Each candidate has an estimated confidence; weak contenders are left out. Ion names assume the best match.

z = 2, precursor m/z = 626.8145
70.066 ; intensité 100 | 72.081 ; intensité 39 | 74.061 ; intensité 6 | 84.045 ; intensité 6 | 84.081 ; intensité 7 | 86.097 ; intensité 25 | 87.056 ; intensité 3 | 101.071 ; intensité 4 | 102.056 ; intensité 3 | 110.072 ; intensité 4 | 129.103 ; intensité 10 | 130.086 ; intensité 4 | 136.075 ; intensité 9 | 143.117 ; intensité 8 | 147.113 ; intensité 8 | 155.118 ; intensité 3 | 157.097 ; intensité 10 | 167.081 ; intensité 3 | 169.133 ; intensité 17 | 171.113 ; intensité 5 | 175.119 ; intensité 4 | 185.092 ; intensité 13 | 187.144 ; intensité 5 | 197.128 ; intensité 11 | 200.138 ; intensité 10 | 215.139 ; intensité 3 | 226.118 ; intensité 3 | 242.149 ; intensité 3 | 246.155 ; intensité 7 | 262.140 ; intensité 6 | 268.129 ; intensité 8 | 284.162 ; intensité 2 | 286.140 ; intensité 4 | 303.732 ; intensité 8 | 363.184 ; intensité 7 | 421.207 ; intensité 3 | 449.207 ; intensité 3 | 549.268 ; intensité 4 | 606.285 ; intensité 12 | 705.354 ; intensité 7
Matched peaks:
ion	m/z
y1	147.113
y2	262.140
y3	363.184
y4	549.268
y5	606.285
y6	705.354
b2	197.128
b3	284.162
y1-H2O	129.103
y1-NH3	130.086
a2	169.133
internal VG	157.097
internal PS-H2O	167.081
internal PS	185.092
internal PST-H2O	268.129
internal PST	286.140
internal TYVG	421.207
P immonium	70.066
V immonium	72.081
T immonium	74.061
K-NH3 immonium	84.081
Y immonium	136.075
Ranking: {"VPSTYVGWTDK": "secure"}
Modifications: none; Chemical formula: C58H85N13O18; Calculated monoisotopic mass: 1251.6136 Da; Precursor error: +0.7 ppm; Share of listed intensity explained: 73%; Bonds covered: 8 of 10; Protein: Alanine--tRNA ligase (alaS, A0ABM9MYZ5); Protein positions: 463-473; Species: Fructobacillus tropaeoli; Observed mass: 1251.614 Da; Order taken from the database: V1-P2, T4-Y5

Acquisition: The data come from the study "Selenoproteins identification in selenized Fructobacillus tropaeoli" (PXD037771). The sample was prepared from Fructobacillus tropaeoli. The study examines how the lactic acid bacterium Fructobacillus tropaeoli CRL 2034 makes selenoproteins. Cells were grown with 0 or 5 ppm selenium, and their cell-free extracts were separated by size-exclusion chromatography with selenium detection by ICP-MS. The main selenium peak was then digested and analysed by shotgun proteomics. Conditions of this sample: strain: CRL 2034; material: cell-free extract; medium: MRSf; time: 24 h growth; extract: size-exclusion chromatography selenium peak fraction, trypsin digest. Proteins were proteolysed with trypsin. Instrument: Q Exactive HF (fragmentation by HCD).